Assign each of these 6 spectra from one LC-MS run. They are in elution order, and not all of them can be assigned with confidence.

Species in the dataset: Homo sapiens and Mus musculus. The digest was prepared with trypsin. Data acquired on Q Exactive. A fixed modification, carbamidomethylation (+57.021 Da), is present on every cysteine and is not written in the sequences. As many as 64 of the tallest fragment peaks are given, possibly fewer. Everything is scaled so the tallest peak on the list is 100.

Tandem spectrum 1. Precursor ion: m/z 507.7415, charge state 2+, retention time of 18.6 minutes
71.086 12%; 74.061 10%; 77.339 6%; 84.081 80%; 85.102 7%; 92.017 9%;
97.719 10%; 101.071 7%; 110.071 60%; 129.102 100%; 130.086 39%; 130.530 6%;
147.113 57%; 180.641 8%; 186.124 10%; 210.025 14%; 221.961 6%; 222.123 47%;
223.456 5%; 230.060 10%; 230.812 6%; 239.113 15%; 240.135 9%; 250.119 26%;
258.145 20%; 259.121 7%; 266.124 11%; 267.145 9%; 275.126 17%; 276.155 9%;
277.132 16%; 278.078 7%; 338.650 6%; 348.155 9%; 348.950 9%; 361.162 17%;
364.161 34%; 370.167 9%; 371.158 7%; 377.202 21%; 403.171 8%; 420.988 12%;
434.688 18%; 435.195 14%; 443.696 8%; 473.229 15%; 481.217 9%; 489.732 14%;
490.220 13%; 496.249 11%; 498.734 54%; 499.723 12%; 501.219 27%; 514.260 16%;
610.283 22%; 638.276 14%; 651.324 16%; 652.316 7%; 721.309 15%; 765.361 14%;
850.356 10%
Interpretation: unassigned

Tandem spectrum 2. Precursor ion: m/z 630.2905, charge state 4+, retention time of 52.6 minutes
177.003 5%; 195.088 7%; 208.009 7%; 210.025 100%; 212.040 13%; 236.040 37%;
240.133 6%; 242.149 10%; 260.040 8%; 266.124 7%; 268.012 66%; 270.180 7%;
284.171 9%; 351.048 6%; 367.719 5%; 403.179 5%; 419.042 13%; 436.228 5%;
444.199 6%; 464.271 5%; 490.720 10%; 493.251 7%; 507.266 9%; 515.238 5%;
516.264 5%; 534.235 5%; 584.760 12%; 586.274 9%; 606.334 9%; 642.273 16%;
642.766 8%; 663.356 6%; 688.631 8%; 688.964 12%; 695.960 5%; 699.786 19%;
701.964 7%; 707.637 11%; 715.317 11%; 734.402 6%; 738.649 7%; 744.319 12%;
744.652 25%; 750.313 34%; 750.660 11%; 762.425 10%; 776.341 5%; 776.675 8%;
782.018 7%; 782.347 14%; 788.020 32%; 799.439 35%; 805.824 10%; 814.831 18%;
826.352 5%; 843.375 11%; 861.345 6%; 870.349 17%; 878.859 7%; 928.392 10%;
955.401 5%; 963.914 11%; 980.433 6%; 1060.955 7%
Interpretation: no peptide assigned

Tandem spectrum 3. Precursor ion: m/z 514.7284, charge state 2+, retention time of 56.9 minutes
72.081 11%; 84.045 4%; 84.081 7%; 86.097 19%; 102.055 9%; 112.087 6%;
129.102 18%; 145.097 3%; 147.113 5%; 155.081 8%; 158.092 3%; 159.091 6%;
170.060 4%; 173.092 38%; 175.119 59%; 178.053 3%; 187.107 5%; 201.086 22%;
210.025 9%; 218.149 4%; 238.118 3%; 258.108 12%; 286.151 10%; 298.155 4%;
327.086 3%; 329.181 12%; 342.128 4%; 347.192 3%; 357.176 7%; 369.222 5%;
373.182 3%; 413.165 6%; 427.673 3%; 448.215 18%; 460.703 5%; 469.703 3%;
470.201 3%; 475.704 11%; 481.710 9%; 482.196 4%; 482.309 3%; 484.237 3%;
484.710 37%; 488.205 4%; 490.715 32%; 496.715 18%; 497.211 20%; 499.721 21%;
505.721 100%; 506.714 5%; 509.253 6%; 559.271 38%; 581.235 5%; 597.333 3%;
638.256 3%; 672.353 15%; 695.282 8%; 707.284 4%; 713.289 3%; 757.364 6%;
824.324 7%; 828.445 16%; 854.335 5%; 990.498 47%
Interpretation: none found

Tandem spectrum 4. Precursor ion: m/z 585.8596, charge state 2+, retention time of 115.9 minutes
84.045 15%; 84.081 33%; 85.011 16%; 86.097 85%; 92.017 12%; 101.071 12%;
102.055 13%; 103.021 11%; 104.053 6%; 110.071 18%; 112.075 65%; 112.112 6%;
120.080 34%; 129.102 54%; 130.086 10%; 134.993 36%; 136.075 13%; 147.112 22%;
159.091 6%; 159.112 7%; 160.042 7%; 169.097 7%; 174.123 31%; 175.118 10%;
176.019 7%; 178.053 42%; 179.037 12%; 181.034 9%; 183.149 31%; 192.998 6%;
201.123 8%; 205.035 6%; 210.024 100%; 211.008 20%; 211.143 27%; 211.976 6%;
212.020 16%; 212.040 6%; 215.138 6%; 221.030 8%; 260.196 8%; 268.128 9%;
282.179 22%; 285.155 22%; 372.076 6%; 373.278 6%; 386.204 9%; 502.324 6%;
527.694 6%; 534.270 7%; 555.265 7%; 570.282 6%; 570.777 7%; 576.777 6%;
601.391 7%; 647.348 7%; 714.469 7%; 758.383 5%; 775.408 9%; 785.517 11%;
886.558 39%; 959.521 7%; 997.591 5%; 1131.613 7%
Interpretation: none found

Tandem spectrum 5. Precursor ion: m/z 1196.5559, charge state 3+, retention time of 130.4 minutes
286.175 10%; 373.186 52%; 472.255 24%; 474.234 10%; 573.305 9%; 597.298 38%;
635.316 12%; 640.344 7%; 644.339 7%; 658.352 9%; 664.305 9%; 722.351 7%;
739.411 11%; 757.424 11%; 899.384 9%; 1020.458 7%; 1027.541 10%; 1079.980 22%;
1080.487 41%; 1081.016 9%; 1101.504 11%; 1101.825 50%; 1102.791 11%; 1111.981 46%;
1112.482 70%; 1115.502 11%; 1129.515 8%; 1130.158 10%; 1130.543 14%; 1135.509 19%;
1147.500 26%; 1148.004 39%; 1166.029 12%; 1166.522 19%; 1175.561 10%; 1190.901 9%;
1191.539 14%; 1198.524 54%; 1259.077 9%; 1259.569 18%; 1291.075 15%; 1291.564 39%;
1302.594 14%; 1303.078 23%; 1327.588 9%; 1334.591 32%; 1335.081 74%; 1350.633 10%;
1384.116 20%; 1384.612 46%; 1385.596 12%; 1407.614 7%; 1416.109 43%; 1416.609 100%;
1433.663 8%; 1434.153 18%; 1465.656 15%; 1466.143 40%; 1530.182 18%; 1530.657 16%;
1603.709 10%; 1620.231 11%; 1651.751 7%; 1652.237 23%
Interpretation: IATPFQVYSWTAPQAEHAM(ox)DCVRAEDAYTSR, strong, 90%
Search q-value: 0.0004
Residues whose order the peaks leave open: I1-T3, P4-Q6, W10-T11, P13-E16, H17-D20, C21-D26, A27-R31
Fragment assignments:
286.175: b3
373.186: internal PFQ
472.255: internal PFQV
474.234: internal TPFQ
597.298: y5
635.316: internal PFQVY
640.344: b6-H2O
658.352: b6
664.305: y11^2
722.351: internal PFQVYS
739.411: b7-H2O
757.424: b7
899.384: y15^2
1079.980: y19-CH4SO^2
1080.487: y19-CH4SO^2 iso1
1111.981: y19^2
1112.482: y19^2 iso1
1115.502: y20-CH4SO^2
1147.500: y20^2
1148.004: y20^2 iso1
1291.075: y22^2
1334.591: y23^2
1335.081: y23^2 iso1
1384.116: y24-CH4SO^2
1384.612: y24-CH4SO^2 iso1
1416.109: y24^2
1416.609: y24^2 iso1
1465.656: y25^2
1651.751: y28^2

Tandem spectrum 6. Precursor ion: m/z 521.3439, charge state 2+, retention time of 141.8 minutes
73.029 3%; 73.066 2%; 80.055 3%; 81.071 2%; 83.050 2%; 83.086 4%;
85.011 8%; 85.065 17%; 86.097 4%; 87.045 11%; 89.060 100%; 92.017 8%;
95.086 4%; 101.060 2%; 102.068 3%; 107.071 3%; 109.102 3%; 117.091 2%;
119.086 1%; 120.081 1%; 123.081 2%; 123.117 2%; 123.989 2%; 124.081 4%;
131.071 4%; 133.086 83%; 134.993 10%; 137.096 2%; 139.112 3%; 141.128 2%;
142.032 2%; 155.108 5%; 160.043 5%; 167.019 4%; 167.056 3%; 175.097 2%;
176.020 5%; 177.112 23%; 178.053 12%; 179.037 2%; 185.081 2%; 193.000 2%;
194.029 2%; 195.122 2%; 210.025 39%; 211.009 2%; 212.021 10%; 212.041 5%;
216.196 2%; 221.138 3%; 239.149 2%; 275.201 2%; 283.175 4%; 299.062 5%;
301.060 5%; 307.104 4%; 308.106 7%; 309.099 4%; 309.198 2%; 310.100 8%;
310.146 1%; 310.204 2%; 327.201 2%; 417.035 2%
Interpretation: unassigned